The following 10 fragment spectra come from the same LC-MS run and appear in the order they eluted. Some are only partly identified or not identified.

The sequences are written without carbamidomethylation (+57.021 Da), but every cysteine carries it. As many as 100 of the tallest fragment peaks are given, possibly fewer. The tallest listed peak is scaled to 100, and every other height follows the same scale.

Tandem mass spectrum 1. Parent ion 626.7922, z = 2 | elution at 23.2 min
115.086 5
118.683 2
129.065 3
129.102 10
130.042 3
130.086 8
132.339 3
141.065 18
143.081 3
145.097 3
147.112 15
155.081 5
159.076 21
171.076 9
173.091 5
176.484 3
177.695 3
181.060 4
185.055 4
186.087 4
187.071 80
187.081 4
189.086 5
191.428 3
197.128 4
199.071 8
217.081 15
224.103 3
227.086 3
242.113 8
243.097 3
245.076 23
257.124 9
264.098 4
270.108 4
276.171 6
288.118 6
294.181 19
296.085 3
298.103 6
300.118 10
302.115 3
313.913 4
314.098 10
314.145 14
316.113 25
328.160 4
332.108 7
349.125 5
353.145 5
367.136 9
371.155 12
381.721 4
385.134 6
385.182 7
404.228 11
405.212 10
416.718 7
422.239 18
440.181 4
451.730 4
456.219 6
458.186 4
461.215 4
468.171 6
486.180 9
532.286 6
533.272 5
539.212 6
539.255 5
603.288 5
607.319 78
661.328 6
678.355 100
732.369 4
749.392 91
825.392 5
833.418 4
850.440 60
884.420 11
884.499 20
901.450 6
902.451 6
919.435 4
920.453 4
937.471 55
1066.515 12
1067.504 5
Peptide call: ADESTAAGQQFK
Estimated confidence: confident
Alternatives: none
Theoretical neutral mass: 1251.5731 Da | Observed mass: 1251.570 Da | Stretches of unproven order: A1-D2, G8-Q9
Annotation: y6 = 678.355 | y7 = 749.392 | b2 = 187.071 | y5 = 607.319 | y8 = 850.440 | y9 = 937.471 | b3 = 316.113 | int(DE) = 245.076 | a2 = 159.076 | y2 = 294.181 | y3 = 422.239 | y1 = 147.112 | int(ES) = 217.081 | int(GQQ) = 314.145 | y10 = 1066.515 | y3-H2O = 404.228 | y3-NH3 = 405.212 | y1-H2O = 129.102 | int(DES-H2O) = 314.098 | int(ST-H2O) = 171.076 | int(QQ) = 257.124 | b5-H2O = 486.180 | y1-NH3 = 130.086 | int(ES-H2O) = 199.071 | y8-H2O(2+) = 416.718 | int(AGQQ) = 385.182 | int(DES) = 332.108 | y4-H2O = 532.286 | y2-H2O = 276.171 | y6-NH3 = 661.328 | b4-H2O = 385.134 | a3 = 288.118 | b3-H2O = 298.103 | int(AA-CO) = 115.086 | int(TA) = 173.091 | y4-NH3 = 533.272 | int(ST) = 189.086 | int(TA-H2O) = 155.081 | int(AAGQ) = 328.160 | y7-NH3 = 732.369 | y8-NH3 = 833.418 | int(GQ) = 186.087 | int(GQQF) = 461.215 | y9-NH3 = 920.453 | int(AA) = 143.081 | int(TA-CO) = 145.097 | int(AG) = 129.065

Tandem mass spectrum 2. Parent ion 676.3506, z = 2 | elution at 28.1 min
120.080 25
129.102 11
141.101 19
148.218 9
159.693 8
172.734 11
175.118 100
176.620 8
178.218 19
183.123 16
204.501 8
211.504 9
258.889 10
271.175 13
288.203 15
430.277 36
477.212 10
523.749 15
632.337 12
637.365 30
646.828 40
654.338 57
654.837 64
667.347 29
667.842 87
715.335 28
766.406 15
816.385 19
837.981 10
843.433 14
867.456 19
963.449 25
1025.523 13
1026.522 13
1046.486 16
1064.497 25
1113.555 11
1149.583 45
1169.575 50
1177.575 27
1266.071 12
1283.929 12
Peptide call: [Delta:H(2)C(2)]-RGSGTTETFTIR
Estimated confidence: fairly confident
Alternatives: none
Theoretical neutral mass: 1350.6892 Da | Observed mass: 1350.687 Da | Stretches of unproven order: G2-S3, G4-T5
Annotation: y1 = 175.118 | precursor-NH3(2+) = 667.842 | y11 = 1169.575 | a11 = 1149.583 | y5 = 637.365 | precursor-H2O(2+) = 667.347 | b7 = 715.335 | b11 = 1177.575 | immonium F = 120.080 | b10 = 1064.497 | b9 = 963.449 | b8 = 816.385 | y7 = 867.456 | b10-H2O = 1046.486 | b1 = 183.123 | y2 = 288.203 | b10-H2O(2+) = 523.749 | y6 = 766.406 | y9 isotope = 1026.522 | y9 = 1025.523 | y2-NH3 = 271.175

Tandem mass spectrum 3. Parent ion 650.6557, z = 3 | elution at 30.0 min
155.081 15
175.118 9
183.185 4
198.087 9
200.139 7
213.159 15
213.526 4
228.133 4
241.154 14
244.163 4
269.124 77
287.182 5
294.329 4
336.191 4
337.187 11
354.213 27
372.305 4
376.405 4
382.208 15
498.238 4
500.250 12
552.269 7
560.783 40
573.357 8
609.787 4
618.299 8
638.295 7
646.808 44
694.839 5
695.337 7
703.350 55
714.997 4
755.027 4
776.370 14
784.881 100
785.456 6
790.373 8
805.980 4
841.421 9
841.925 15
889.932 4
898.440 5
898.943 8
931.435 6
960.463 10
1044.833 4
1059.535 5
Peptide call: [Delta:H(2)C(2)]-AGNIYIGDFGNNDNKRR
Estimated confidence: fairly confident
Alternatives: none
Theoretical neutral mass: 1948.9504 Da | Observed mass: 1948.945 Da | Stretches of unproven order: A1-G2, F9-D13, N14-R16
Annotation: y13(2+) = 784.881 | b3 = 269.124 | y12(2+) = 703.350 | y11(2+) = 646.808 | y9(2+) = 560.783 | a4 = 354.213 | y14(2+) isotope = 841.925 | b2 = 155.081 | b4 = 382.208 | y13-NH3(2+) = 776.370 | y14(2+) = 841.421 | y1 = 175.118 | y15(2+) isotope = 898.943 | y4 = 573.357 | y10(2+) = 618.299 | y9-NH3(2+) = 552.269 | y12-NH3(2+) isotope = 695.337 | int(NI-CO) = 200.139 | y11-NH3(2+) = 638.295 | y4(2+) = 287.182 | y15(2+) = 898.440 | y12-NH3(2+) = 694.839 | y15-NH3(2+) = 889.932 | y10-NH3(2+) = 609.787 | int(NI) = 228.133

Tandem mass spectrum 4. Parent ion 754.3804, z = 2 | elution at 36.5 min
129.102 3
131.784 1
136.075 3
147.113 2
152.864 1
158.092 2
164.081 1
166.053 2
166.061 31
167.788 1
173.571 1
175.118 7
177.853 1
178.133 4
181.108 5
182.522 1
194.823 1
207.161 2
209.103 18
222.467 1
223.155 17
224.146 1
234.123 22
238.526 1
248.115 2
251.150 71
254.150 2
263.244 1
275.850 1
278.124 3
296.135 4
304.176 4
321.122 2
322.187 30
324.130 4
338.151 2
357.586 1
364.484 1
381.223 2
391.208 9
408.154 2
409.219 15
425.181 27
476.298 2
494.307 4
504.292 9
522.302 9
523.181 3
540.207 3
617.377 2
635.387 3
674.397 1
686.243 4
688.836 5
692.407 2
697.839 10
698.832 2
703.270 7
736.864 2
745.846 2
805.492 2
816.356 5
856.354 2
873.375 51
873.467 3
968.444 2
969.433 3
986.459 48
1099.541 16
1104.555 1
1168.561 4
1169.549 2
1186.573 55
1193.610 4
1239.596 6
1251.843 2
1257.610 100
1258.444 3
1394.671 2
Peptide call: IHASILGLYDSM[Dioxidation]R
Estimated confidence: fairly confident
Alternatives: none
Theoretical neutral mass: 1506.7501 Da | Observed mass: 1506.746 Da | Stretches of unproven order: none
Annotation: y11 = 1257.610 | b2 = 251.150 | y10 = 1186.573 | y7 = 873.375 | y8 = 986.459 | b3 = 322.187 | y3 = 425.181 | int(HA) = 209.103 | a2 = 223.155 | y9 = 1099.541 | b4 = 409.219 | y12(2+) = 697.839 | b4-H2O = 391.208 | b5-H2O = 504.292 | b5 = 522.302 | y5 = 703.270 | y1 = 175.118 | y11-H2O = 1239.596 | y6 = 816.356 | int(HA-CO) = 181.108 | y12-H2O(2+) = 688.836 | a5 = 494.307 | y10-H2O = 1168.561 | int(HAS) = 296.135 | y5-NH3 = 686.243 | b3-H2O = 304.176 | y4 = 540.207 | immonium Y = 136.075 | int(HAS-H2O) = 278.124 | y4-NH3 = 523.181 | b6 = 635.387 | y8-NH3 = 969.433 | y3-NH3 = 408.154 | y12 = 1394.671 | b6-H2O = 617.377 | y7-NH3 = 856.354 | b7 = 692.407 | a4 = 381.223 | y10-NH3 = 1169.549 | b8 = 805.492 | y1-NH3 = 158.092 | y8-H2O = 968.444 | y2-NH3 = 321.122 | y2 = 338.151 | b7-H2O = 674.397

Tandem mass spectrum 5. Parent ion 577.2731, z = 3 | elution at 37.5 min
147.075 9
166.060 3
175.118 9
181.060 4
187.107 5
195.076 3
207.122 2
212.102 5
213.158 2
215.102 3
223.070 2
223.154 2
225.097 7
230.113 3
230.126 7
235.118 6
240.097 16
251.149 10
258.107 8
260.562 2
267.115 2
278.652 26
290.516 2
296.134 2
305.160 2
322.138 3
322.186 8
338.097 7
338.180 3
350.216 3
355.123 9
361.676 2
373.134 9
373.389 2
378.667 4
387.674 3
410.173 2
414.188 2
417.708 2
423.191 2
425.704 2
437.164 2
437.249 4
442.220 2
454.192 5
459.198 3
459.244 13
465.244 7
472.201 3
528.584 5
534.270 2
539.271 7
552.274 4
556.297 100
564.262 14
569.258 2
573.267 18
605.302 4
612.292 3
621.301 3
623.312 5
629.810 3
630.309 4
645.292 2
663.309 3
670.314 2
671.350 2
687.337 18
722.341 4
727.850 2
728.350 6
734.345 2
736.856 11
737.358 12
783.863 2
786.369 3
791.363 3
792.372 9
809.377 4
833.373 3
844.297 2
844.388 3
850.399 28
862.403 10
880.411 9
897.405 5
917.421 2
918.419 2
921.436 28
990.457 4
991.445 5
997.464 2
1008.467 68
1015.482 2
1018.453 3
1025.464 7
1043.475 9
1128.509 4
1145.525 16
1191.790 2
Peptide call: [Acetyl]-SQDVLHSAYMPHFR
Estimated confidence: fairly confident
Alternatives: none
Theoretical neutral mass: 1728.8042 Da | Observed mass: 1728.797 Da | Stretches of unproven order: S1-Q2
Annotation: y4 = 556.297 | y8 = 1008.467 | y6 = 850.399 | y7 = 921.436 | y4(2+) = 278.652 | y5 = 687.337 | y9(2+) = 573.267 | b2-H2O = 240.097 | y9 = 1145.525 | y9-H2O(2+) = 564.262 | y3 = 459.244 | y12(2+) isotope = 737.358 | y12(2+) = 736.856 | b8-H2O = 862.403 | int(LH) = 251.149 | y1 = 175.118 | b3-H2O = 355.123 | b9 = 1043.475 | y13-NH3(2+) = 792.372 | b3 = 373.134 | b8 = 880.411 | y2 = 322.186 | b2 = 258.107 | int(HS) = 225.097 | int(DVLH) = 465.244 | b9-H2O = 1025.464 | y3(2+) = 230.126 | y4-NH3 = 539.271 | int(PH) = 235.118 | y8-NH3 = 991.445 | int(DV-CO) = 187.107 | b4-H2O = 454.192 | int(VLHS) = 437.249 | y8-H2O = 990.457 | b7 = 809.377 | y10(2+) isotope = 630.309 | b6 = 722.341 | y9-NH3 = 1128.509 | b4 = 472.201 | b7-H2O = 791.363 | int(DV) = 215.102 | a2 = 230.113 | y10(2+) = 629.810 | int(VLH) = 350.216 | y10-NH3(2+) = 621.301 | int(SAY) = 322.138 | int(HSAY) = 459.198 | int(LHS) = 338.180 | y6-NH3 = 833.373 | int(VL) = 213.158 | y12-H2O(2+) = 727.850 | a9 = 1015.482 | y6(2+) = 425.704 | y3-NH3 = 442.220 | int(LH-CO) = 223.154 | int(HSA) = 296.134 | y2-NH3 = 305.160 | int(PH-CO) = 207.122 | b6(2+) = 361.676 | y5-NH3 = 670.314

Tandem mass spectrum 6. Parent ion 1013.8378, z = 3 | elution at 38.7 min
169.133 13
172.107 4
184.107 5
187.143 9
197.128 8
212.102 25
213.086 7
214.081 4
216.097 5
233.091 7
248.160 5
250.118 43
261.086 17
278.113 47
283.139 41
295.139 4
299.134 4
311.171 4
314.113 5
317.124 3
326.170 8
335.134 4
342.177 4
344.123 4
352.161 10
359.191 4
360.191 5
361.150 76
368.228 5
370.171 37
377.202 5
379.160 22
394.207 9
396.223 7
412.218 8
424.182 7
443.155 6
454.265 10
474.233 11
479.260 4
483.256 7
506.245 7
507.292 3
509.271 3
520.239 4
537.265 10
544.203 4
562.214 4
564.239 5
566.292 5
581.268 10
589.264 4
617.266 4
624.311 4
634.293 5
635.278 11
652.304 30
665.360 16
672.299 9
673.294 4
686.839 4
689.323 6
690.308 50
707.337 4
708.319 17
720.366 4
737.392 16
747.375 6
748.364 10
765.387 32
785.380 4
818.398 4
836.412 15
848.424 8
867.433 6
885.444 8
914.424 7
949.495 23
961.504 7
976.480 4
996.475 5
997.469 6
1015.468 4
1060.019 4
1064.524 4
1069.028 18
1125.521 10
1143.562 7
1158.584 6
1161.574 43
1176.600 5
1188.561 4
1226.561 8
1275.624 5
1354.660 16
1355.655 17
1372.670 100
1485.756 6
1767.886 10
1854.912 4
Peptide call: NYTIGGTPVPGQSPNAIPNPDLKW[Oxidation]EETK
Estimated confidence: fairly confident
Alternatives: none
Theoretical neutral mass: 3038.4985 Da | Observed mass: 3038.492 Da | Stretches of unproven order: N1-Y2, I4-T7, P8-V9, P10-Q12, P14-A16, T27-K28
Annotation: y11 = 1372.670 | b3-H2O = 361.150 | b7-NH3 = 690.308 | b2 = 278.113 | a2 = 250.118 | y9 = 1161.574 | int(PGQ) = 283.139 | int(PGQS) = 370.171 | int(PN) = 212.102 | y7 = 949.495 | b3 = 379.160 | y19(2+) = 1069.028 | y5 = 708.319 | y11-NH3 = 1355.655 | b2-NH3 = 261.086 | int(PNPDLK) = 665.360 | y11-H2O = 1354.660 | y6 = 836.412 | int(PV-CO) = 169.133 | b4-H2O = 474.233 | y15 = 1767.886 | int(PNPDL) = 537.265 | int(PDLK) = 454.265 | int(PGQSPN) = 581.268 | int(PDL) = 326.170 | b9-H2O = 885.444 | int(PV) = 197.128 | int(PNAI) = 396.223 | int(PNPD) = 424.182 | int(PD) = 213.086 | y4 = 506.245 | y9-H2O = 1143.562 | y12 = 1485.756 | y21-NH3(2+) = 1158.584 | b7-H2O = 689.323 | y2 = 248.160 | int(PVPGQS) = 566.292 | y10 = 1275.624 | y3 = 377.202 | int(PN-CO) = 184.107 | int(QS) = 216.097 | y3-H2O = 359.191 | b7 = 707.337 | int(PDLKW[Oxidation]E) = 785.380 | y19-H2O(2+) = 1060.019 | y8 = 1064.524 | int(PVPGQ) = 479.260 | int(W[Oxidation]EET) = 562.214 | int(SPN) = 299.134 | b6-NH3 = 589.264 | y6-H2O = 818.398 | y11(2+) = 686.839 | y16 = 1854.912

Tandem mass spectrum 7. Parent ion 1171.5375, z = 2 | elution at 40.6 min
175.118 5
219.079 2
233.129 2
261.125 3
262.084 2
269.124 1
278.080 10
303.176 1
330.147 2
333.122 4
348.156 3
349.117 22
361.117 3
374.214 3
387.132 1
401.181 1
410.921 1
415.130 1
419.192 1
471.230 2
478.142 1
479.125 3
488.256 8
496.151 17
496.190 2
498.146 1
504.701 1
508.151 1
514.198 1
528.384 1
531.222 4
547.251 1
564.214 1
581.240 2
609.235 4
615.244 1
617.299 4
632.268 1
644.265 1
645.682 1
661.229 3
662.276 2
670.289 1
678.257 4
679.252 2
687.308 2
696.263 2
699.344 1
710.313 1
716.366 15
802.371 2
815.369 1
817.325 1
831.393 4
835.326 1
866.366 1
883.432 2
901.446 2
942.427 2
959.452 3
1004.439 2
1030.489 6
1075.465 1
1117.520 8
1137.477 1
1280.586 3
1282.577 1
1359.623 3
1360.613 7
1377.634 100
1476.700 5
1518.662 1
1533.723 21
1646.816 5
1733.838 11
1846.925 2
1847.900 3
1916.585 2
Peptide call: M[Dioxidation]NAM[Oxidation]ISLGVPYSAQDVENAQR
Estimated confidence: fairly confident
Alternatives: none
Theoretical neutral mass: 2341.0678 Da | Observed mass: 2341.060 Da | Stretches of unproven order: M1-N2
Annotation: y12 = 1377.634 | b3 = 349.117 | y14 = 1533.723 | b4 = 496.151 | y6 = 716.366 | y16 = 1733.838 | b2 = 278.080 | y10 = 1117.520 | y4 = 488.256 | y12-NH3 = 1360.613 | y9 = 1030.489 | y15 = 1646.816 | y13 = 1476.700 | y1 = 175.118 | b6-H2O = 678.257 | y7 = 831.393 | int(NAM[Oxidation]) = 333.122 | y5 = 617.299 | b5 = 609.235 | y12-H2O = 1359.623 | y3 = 374.214 | b4-NH3 = 479.125 | y11 = 1280.586 | y8 = 959.452 | int(M[Oxidation]I) = 261.125 | int(M[Oxidation]IS) = 348.156 | a5 = 581.240 | int(PYSAQD) = 662.276 | b8-CH4SO = 802.371 | int(AM[Oxidation]) = 219.079 | y8-NH3 = 942.427 | y4-NH3 = 471.230 | int(M[Oxidation]I-CO) = 233.129 | b6 = 696.263 | int(M[Oxidation]IS-H2O) = 330.147 | y17 = 1846.925 | b9-CH4SO = 901.446 | y6-NH3 = 699.344 | b6-CH4SO = 632.268 | int(PYSAQ) = 547.251 | y2 = 303.176 | int(AM[Oxidation]IS) = 419.192 | b8 = 866.366 | b4-H2O = 478.142

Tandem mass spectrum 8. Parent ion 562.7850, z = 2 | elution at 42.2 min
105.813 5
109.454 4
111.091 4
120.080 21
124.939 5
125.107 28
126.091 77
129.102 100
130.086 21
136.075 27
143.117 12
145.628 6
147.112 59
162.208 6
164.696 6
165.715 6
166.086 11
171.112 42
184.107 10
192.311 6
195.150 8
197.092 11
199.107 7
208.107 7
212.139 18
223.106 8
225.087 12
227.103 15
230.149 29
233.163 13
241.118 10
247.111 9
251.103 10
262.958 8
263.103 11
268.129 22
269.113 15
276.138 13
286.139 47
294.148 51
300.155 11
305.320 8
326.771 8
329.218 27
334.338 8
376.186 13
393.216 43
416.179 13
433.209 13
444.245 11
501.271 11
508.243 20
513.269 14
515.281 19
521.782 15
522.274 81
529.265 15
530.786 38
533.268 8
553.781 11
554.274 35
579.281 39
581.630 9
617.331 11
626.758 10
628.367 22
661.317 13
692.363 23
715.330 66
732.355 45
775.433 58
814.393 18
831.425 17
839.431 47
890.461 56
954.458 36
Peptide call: [Acetyl]-KDFLADVM[Oxidation]K
Estimated confidence: fairly confident
Alternatives: none
Theoretical neutral mass: 1123.5583 Da | Observed mass: 1123.555 Da | Stretches of unproven order: none
Annotation: y1-H2O = 129.102 | b6-NH3 = 715.330 | y1 = 147.112 | y7-CH4SO = 775.433 | y8-CH4SO = 890.461 | y2 = 294.148 | b2 = 286.139 | y7 = 839.431 | b6 = 732.355 | y3 = 393.216 | b1 = 171.112 | y5 = 579.281 | precursor-CH4SO(2+) = 530.786 | y8 = 954.458 | precursor-NH3(2+) = 554.274 | y2-CH4SO = 230.149 | y3-CH4SO = 329.218 | y6 = 692.363 | y6-CH4SO = 628.367 | b2-H2O = 268.129 | immonium F = 120.080 | y1-NH3 = 130.086 | y4 = 508.243 | y5-CH4SO = 515.281 | b7-NH3 = 814.393 | b7 = 831.425 | b4-NH3 = 529.265 | b2-NH3 = 269.113 | b3 = 433.209 | y3-NH3 = 376.186 | b3-NH3 = 416.179 | y2-H2O = 276.138 | a1 = 143.117 | b5 = 617.331 | int(LAD) = 300.155 | y4-CH4SO = 444.245 | precursor-H2O(2+) = 553.781 | int(DF) = 263.103 | int(VM[Oxidation]) = 247.111

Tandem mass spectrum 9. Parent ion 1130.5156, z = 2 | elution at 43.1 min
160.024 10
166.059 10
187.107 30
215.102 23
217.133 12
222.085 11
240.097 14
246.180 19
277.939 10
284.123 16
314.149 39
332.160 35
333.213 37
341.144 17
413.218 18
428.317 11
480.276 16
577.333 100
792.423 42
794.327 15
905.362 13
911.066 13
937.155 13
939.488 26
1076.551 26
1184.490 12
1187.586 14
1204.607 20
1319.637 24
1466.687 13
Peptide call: [Delta:H(2)C(2)]-TSSGSGSGFFDQHFSQPFSVK
Estimated confidence: fairly confident
Alternatives: none
Theoretical neutral mass: 2259.0233 Da | Observed mass: 2259.017 Da | Stretches of unproven order: T1-S2, S3-F9, S15-Q16, V20-K21
Annotation: y5 = 577.333 | y7 = 792.423 | int(PFS-H2O) = 314.149 | y3 = 333.213 | int(PFS) = 332.160 | a2 = 187.107 | y9 = 1076.551 | y8 = 939.488 | y11 = 1319.637 | b2 = 215.102 | y10 = 1204.607 | y2 = 246.180 | b4-H2O = 341.144 | b3-H2O = 284.123 | y4 = 480.276 | b9 = 794.327 | y10-NH3 = 1187.586 | y12 = 1466.687 | b12 = 1184.490

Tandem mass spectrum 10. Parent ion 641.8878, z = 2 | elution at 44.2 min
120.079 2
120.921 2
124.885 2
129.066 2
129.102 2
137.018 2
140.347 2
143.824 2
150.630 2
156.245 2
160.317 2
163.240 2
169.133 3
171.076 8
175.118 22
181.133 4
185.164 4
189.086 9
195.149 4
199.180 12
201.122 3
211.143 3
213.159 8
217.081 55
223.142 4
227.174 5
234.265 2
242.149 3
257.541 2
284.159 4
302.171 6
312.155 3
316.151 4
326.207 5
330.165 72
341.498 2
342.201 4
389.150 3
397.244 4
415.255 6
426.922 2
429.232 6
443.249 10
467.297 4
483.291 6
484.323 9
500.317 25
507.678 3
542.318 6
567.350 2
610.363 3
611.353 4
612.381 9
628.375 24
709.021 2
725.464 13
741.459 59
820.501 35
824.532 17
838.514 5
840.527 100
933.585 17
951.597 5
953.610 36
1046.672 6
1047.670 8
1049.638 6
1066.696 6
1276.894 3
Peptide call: TDLIVIQP[Oxidation]LVR
Estimated confidence: leaning
Alternatives: none
Observed mass: 1281.761 Da
Annotation: y7 = 840.527 | b3 = 330.165 | y6 = 741.459 | b2 = 217.081 | y8 = 953.610 | y4 = 500.317 | y5 = 628.375 | y1 = 175.118 | int(LI-CO) = 199.180 | b4 = 443.249 | a2 = 189.086 | int(IV) = 213.159 | a4 = 415.255 | a3 = 302.171 | y4-NH3 = 483.291 | b5 = 542.318 | y9 = 1066.696 | int(LI) = 227.174 | int(P[Oxidation]LV) = 326.207 | y5-NH3 = 611.353 | int(IV-CO) = 185.164 | int(DLI) = 342.201 | b3-H2O = 312.155 | int(IQ) = 242.149

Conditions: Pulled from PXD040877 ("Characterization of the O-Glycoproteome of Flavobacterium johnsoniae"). Origin (species): Flavobacterium johnsoniae UW101. The study characterises the O-glycoproteome of the gliding Bacteroidota bacterium Flavobacterium johnsoniae, identifying glycosylation sites and the major glycan structure. Cells were fractionated into membrane (cell envelope), soluble and culture fluid fractions. Each fraction was separated by SDS-PAGE into 12 bands and analysed. Experimental condition: strain: UW101; extract: SDS-PAGE gel bands, trypsin digest. Protease used: trypsin. Data were collected on Orbitrap Fusion Lumos.